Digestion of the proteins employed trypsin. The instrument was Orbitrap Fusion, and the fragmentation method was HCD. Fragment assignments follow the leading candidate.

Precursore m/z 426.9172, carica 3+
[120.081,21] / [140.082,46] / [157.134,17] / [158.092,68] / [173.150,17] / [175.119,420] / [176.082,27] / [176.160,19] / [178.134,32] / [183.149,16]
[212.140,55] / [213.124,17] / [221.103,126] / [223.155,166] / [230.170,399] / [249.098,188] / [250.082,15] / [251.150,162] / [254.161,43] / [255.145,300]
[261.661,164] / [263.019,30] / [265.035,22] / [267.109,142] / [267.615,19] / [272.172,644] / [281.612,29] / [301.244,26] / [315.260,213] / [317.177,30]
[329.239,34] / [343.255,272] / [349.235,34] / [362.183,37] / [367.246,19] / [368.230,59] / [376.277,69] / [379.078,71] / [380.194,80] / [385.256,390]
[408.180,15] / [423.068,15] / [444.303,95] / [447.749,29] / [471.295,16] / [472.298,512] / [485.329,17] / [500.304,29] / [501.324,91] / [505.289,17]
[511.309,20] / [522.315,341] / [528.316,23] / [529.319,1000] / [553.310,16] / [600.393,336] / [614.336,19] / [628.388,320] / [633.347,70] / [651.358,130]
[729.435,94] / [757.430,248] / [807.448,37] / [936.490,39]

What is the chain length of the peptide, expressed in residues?
The peptide has 9 residues.

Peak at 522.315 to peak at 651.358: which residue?
That is a gap of 129.043, so it matches glutamate (E) (residue mass 129.043).

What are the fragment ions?
y1: 175.12
y2: 272.17
y3: 385.26
y4: 522.32
y4(2+): 261.66
y5: 651.36
y7: 807.45
y8: 936.49
b1: 343.26
b2: 472.30
b3: 529.32
b4: 628.39
b5: 757.43
b6(2+): 447.75
y1-17: 158.09
y2-18: 254.16
y2-17: 255.15
y3-18: 367.25
y3-17: 368.23
y4-17: 505.29
y5-18: 633.35
y5-18(2+): 317.18
b3-18: 511.31
a1: 315.26
a2: 444.30
a3: 501.32
a4: 600.39
a5: 729.44
internal HL-28: 223.16
internal EH-18: 249.10
internal HL: 251.15
internal EH: 267.11
internal EHL-18: 362.18
internal EHL: 380.19
whole tag: 230.17

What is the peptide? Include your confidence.
(tmt)-IEGVEHLPR
Match confidence: 99%